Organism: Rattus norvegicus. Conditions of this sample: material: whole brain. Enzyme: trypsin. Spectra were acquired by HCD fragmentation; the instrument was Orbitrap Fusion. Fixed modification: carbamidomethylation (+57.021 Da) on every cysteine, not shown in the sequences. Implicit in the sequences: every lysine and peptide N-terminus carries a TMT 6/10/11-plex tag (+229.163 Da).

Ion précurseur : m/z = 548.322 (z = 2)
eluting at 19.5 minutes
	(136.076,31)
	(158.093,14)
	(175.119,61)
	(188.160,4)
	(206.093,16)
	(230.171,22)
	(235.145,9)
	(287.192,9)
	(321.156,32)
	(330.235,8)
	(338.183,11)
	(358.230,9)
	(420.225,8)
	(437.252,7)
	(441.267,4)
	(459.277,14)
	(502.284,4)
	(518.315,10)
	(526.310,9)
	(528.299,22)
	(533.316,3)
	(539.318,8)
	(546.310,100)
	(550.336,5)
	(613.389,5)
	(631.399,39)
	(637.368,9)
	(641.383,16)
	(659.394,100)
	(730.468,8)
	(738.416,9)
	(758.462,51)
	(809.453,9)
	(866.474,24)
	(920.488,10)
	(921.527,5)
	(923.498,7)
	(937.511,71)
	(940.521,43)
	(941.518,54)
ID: GATSIVYR (0.99)
PTMs: only the fixed ones | Calculated mass: 1094.6287 Da | Explained intensity: 71% | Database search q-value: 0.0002 | Precursor neutral mass: 1094.629 Da | Order not fixed by the main ion series: none
Fragment ions: {"b5+": 659.394, "b4+": 546.310, "y1+": 175.119, "b6+": 758.462, "a5+": 631.399, "y2-NH3+": 321.156, "Imm-Y": 136.076, "b4-H2O+": 528.299, "whole tag": 230.171, "b5-H2O+": 641.383, "b3+": 459.277, "y1-NH3+": 158.093, "y2+": 338.183, "a4+": 518.315, "b2+": 358.230, "y6+": 738.416, "b1+": 287.192, "y5+": 637.368, "y7+": 809.453, "precursor-H2O++": 539.318, "a6+": 730.468, "a2+": 330.235, "y3-NH3+": 420.225, "y3+": 437.252, "y4+": 550.336, "b7+": 921.527, "b3-H2O+": 441.267}